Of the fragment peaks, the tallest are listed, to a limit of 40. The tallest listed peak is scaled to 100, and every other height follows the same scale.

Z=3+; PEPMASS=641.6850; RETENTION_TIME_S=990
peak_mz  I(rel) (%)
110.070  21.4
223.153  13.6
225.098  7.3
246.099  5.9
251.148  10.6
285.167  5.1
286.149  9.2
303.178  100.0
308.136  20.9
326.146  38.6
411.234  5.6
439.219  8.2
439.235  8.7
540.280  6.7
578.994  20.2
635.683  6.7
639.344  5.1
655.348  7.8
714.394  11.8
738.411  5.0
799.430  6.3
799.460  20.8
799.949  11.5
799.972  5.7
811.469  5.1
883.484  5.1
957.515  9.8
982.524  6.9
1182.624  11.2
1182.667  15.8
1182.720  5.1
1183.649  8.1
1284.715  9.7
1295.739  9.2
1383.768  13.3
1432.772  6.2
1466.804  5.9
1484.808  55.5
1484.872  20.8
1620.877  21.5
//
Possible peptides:
1. TSHITVVVESRPAKDQR, probability 99%
Modified residues: none
Mass error: -0.1 ppm
Intensity explained: 71%
Protein's organism: Mycobacterium tuberculosis
Precursor neutral mass: 1922.033 Da
Order not fixed by the main ion series: T1-S2, V8-E9, S10-R11, P12-D15, Q16-R17
Explained peaks:
| m/z | ion |
|---|---|
| 303.178 | y2 |
| 1484.808 | y13 |
| 326.146 | b3 |
| 1620.877 | b15 |
| 110.070 | imm. H |
| 308.136 | b3-H2O |
| 799.460 | y14++ |
| 578.994 | y15+++ |
| 1383.768 | y12 |
| 714.394 | y6 |
| 957.515 | y8 |
| 1284.715 | y11 |
| 286.149 | y2-NH3 |
| 439.235 | b4 |
| 225.098 | internal SH |
| 635.683 | precursor-H2O+++ |
| 540.280 | b5 |
| 1466.804 | y13-H2O |
| 411.234 | a4 |
| 639.344 | b6 |
| 285.167 | y2-H2O |
| 738.411 | b7 |

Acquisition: The proteins had been digested by trypsin. For these measurements the instrument was TripleTOF 5600.